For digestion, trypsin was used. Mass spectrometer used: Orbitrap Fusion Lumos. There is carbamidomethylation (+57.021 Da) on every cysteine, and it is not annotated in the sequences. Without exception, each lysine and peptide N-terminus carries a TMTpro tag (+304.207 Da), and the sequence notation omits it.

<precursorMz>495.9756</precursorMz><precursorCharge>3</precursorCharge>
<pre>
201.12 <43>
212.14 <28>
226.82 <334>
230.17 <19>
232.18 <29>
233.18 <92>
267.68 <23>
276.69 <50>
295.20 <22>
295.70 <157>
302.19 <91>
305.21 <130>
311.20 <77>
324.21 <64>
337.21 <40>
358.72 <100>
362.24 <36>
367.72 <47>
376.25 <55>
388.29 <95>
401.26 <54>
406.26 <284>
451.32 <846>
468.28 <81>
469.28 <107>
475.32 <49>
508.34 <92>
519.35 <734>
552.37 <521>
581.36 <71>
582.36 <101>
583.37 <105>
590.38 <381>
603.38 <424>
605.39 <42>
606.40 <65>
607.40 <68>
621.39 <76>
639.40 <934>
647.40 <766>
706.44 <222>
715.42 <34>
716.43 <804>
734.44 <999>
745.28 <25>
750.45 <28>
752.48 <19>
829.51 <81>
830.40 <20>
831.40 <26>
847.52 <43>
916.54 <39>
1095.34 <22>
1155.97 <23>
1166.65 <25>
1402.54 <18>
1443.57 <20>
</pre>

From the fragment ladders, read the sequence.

A precursor at m/z 495.9756 with charge 3+ means a neutral mass of 1484.905 Da.

Stepping through the y ions from the C-terminus, beginning from water plus a proton (19.018):
y1 451.32: +432.30 = K(+304.21)
y2 552.37: +101.05 = T
y3 639.40: +87.03 = S
y4 752.48: +113.08 = L/I
From the last y ion to the whole peptide (MH+): 733.43 = residues left unassigned

b series read N-terminus first; origin at a proton (1.007):
b1 406.26: +405.25 = T with the terminal +304.21
b2 519.35: +113.09 = L/I
b3 590.38: +71.03 = A
b4 647.40: +57.02 = G
b5 734.44: +87.04 = S
b6 847.52: +113.08 = L/I
The last b ion falls 620.38 short of MH+ minus water, which corresponds to residues left unassigned

The peptide assignment is TLAGSISTK, for which the calculated mass is 1484.906 Da. Caveat: nothing in these steps tells L from I.

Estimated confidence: 0.99
Fragment ions: b5 at 734.44, y3 at 639.40, y1 at 451.32, b5-H2O at 716.43, b4 at 647.40, b2 at 519.35, y2 at 552.37, b3 at 590.38, b1 at 406.26, a5 at 706.44, tag ion at 305.21, b6-H2O at 829.51, y3-H2O++ at 311.20, y3-H2O at 621.39, y2++ at 276.69, SI internal at 201.12, b6 at 847.52, b7-H2O at 916.54, y2-H2O++ at 267.68, y4 at 752.48